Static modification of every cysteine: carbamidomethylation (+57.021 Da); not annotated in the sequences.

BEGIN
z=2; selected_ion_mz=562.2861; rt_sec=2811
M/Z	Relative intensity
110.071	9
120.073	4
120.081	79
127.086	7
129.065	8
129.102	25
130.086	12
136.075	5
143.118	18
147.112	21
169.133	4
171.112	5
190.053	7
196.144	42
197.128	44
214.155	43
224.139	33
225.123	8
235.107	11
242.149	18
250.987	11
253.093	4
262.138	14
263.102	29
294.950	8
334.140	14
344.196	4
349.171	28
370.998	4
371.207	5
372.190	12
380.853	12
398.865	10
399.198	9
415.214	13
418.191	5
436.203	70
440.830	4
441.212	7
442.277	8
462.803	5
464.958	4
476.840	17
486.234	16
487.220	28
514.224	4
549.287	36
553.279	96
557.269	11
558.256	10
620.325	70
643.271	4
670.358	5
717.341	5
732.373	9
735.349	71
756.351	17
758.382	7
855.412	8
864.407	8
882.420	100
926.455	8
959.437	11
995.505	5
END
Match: QLFDALSSDK
Reliability: high
Runners-up: none
Elemental formula: C49H78N12O18; Cleavages seen: 9 of 9; Organism: Homo sapiens; Measured neutral mass: 1122.558 Da; Order not fixed by the main ion series: none
Assignments:
y1	147.112
y2	262.138
y3	349.171
y4	436.203
y5	549.287
y6	620.325
y7	735.349
y8	882.420
y9	995.505
b2	242.149
y1-H2O	129.102
y1-NH3	130.086
y4-H2O	418.191
y7-H2O	717.341
y8-H2O	864.407
b2-H2O	224.139
b2-NH3	225.123
b3-H2O	371.207
b3-NH3	372.190
b4-H2O	486.234
b4-NH3	487.220
b5-H2O	557.269
b5-NH3	558.256
b6-H2O	670.358
b9-H2O	959.437
a2	214.155
precursor-H2O++	553.279
int(FD-CO)	235.107
int(FD)	263.102
int(FDA)	334.140
imm F	120.081

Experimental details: This sample is of Homo sapiens origin. Peptide fragmentation: HCD.